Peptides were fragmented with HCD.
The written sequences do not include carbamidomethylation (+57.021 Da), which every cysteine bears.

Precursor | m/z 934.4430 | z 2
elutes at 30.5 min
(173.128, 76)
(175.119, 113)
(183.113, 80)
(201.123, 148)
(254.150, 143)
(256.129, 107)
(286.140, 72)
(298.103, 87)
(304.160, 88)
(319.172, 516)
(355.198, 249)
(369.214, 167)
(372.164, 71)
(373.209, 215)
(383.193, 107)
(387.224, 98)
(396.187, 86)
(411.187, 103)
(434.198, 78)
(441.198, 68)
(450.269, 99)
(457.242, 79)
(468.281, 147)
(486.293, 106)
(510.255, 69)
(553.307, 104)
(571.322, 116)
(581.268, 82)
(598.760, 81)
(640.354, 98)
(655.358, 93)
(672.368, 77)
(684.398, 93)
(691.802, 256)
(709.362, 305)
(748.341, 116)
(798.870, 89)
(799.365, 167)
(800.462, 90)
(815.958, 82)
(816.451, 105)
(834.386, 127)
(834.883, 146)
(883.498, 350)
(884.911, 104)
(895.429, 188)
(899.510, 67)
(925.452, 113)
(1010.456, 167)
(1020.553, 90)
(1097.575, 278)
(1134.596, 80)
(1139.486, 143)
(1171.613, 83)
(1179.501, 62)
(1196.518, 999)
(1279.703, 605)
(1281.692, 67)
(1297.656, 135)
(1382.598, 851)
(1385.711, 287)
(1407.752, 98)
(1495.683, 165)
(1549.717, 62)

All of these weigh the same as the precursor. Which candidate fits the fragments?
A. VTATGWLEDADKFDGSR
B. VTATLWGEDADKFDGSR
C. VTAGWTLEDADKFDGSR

Answer: B

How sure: 0.99
Fragment ions: {"175.119": "y1 +R", "319.172": "y3 +GS", "434.198": "y4 +D", "581.268": "y5 +F", "709.362": "y6 +K", "895.429": "y8 +AD", "1010.456": "y9 +D", "1139.486": "y10 +E", "1196.518": "y11 +G", "598.760": "y11++", "1382.598": "y12 +W", "691.802": "y12++", "1495.683": "y13 +L", "748.341": "y13++", "798.870": "y14++ +T", "834.386": "y15++ +A", "884.911": "y16++ +T", "201.123": "b2 +VT", "373.209": "b4 +AT", "486.293": "b5 +L", "672.368": "b6 +W", "1549.717": "b14", "1179.501": "y11-NH3", "183.113": "b2-H2O", "254.150": "b3-H2O", "355.198": "b4-H2O", "468.281": "b5-H2O", "173.128": "a2", "387.224": "internal TATL", "799.365": "y14++ iso1", "834.883": "y15++ iso1"}